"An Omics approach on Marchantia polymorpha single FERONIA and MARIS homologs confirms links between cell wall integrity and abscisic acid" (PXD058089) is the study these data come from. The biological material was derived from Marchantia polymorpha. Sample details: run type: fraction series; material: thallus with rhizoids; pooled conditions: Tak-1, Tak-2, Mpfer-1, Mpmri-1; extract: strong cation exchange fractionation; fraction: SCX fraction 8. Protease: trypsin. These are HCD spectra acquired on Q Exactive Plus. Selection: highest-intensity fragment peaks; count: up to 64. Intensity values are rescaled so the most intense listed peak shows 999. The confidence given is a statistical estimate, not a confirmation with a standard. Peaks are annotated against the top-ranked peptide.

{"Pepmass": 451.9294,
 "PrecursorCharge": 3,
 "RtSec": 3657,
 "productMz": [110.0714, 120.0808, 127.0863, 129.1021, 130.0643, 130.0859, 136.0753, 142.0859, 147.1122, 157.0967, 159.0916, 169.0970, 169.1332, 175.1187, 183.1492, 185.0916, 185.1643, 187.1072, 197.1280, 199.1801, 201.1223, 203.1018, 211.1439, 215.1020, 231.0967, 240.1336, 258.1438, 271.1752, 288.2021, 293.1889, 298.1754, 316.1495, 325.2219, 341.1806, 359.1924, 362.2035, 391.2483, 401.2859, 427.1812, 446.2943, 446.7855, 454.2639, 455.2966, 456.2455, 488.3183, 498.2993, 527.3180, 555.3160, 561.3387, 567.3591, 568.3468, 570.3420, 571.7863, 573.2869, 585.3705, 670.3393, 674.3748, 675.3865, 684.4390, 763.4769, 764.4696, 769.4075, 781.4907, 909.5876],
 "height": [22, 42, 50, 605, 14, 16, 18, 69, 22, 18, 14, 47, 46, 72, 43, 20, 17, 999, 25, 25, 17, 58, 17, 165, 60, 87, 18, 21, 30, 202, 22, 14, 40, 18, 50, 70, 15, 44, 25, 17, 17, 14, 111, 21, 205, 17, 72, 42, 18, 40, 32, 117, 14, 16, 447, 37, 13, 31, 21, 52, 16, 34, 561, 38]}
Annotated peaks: 175.1187 is y(1) +R, 288.2021 is y(2) +L, 401.2859 is y(3) +L, 488.3183 is y(4) +S, 585.3705 is y(5) +P, 293.1889 is y(5) 2+, 684.4390 is y(6) +V, 781.4907 is y(7) +P, 391.2483 is y(7) 2+, 909.5876 is y(8) +K, 455.2966 is y(8) 2+, 570.3420 is y(10) 2+ +TE, 215.1020 is b(2) +DV, 316.1495 is b(3) +T, 573.2869 is b(5) +EK, 670.3393 is b(6) +P, 769.4075 is b(7) +V, 271.1752 is y(2)-NH3, 567.3591 is y(5)-H2O, 568.3468 is y(5)-NH3, 763.4769 is y(7)-H2O, 764.4696 is y(7)-NH3, 446.2943 is y(8)-H2O 2+, 446.7855 is y(8)-NH3 2+, 561.3387 is y(10)-H2O 2+, 427.1812 is b(4)-H2O, 187.1072 is a(2), 157.0967 is int PS-CO, 169.1332 is int PV-CO, 185.0916 is int PS, 197.1280 is int PV, 201.1223 is int VT, 203.1018 is int TE-CO, 231.0967 is int TE, 240.1336 is int EK-H2O, 258.1438 is int EK, 298.1754 is int PSL, 325.2219 is int KPV, 341.1806 is int TEK-H2O, 359.1924 is int TEK, 454.2639 is int EKPV, 456.2455 is int TEKP
ID: DVTEKPVPSLLR
Confidence: 0.99
Lower-ranked matches: none
Chemical formula: C60H104N16O19
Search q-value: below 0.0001
Neutral mass: 1352.766 Da
Stretches of unproven order: D1-V2